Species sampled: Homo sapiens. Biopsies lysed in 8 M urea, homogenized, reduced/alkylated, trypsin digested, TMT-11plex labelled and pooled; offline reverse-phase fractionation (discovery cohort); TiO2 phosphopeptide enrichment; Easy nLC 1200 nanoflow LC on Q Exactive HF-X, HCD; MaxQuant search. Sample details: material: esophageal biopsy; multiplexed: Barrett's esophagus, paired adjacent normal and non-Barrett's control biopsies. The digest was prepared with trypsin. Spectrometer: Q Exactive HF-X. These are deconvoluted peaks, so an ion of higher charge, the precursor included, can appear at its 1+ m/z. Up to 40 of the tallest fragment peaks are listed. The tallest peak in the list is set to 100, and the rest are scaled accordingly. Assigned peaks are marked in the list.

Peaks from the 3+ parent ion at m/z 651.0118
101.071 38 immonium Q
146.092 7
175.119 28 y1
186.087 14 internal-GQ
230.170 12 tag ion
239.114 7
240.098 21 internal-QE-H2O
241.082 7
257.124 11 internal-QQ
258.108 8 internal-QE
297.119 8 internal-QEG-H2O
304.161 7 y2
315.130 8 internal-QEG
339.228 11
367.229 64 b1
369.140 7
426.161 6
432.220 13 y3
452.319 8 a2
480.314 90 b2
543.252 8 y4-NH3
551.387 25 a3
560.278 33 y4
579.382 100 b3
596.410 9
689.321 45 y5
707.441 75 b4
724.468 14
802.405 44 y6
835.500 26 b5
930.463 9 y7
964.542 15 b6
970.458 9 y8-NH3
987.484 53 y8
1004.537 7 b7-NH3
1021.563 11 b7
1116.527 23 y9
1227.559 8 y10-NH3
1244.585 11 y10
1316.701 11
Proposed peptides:
#1 [TMT6plex]-HLVQQEGQLEQQER, probability 99%
Mods: a TMT 6/10/11-plex tag on the N-terminus
Theoretical neutral mass: 1950.0122 Da
Cleavages seen: 13 of 13
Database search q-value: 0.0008
Taxon: Homo sapiens
Observed mass: 1950.014 Da